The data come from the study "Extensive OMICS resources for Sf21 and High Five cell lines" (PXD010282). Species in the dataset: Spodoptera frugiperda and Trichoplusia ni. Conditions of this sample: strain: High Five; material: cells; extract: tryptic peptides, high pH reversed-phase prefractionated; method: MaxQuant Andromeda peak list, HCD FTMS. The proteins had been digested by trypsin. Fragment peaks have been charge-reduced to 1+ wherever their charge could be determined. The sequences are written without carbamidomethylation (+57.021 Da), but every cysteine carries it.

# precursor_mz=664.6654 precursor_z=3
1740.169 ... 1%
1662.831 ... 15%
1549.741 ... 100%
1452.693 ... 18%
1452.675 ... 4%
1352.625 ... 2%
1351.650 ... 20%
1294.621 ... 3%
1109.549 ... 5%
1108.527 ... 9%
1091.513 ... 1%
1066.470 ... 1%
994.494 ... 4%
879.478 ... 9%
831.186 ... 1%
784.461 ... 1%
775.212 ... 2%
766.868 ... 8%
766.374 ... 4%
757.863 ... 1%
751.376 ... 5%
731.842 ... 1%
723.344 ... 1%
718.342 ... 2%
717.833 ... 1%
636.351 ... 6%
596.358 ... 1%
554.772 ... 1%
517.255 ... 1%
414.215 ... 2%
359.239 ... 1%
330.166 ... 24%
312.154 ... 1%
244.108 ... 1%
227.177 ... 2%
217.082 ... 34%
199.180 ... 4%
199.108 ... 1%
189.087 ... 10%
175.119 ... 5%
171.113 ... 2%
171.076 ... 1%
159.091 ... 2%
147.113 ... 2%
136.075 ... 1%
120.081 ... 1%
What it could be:
- SELLPTGWNDKDNYALR - 99%
Mods: none
Mass error: -0.2 ppm
Intensity explained: 92%
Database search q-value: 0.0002
From protein: Proteasome inhibitor PI31 subunit (LOC113501817, A0A7E5WDX2)
Taxon: Trichoplusia ni
Observed mass: 1990.974 Da
Order not fixed by the main ion series: S1-E2, N13-Y14, A15-L16
Annotation:
* 136.08 = imm(Y)
* 159.09 = imm(W)
* 171.11 = internal PT-28
* 175.12 = y_1
* 189.09 = a_2
* 199.11 = internal PT
* 199.18 = internal LL-28
* 217.08 = b_2
* 227.18 = internal LL
* 244.11 = internal GW
* 312.15 = b_3-18
* 330.17 = b_3
* 359.24 = y_3
* 554.77 = y_9^2+
* 636.35 = y_5
* 717.83 = y_12-18^2+
* 718.34 = y_12-17^2+
* 751.38 = y_6
* 766.37 = y_13-18^2+
* 766.87 = y_13-17^2+
* 879.48 = y_7
* 994.49 = y_8
* 1091.51 = y_9-17
* 1108.53 = y_9
* 1294.62 = y_10
* 1351.65 = y_11
* 1452.68 = b_13-18
* 1452.69 = y_12
* 1549.74 = y_13
* 1662.83 = y_14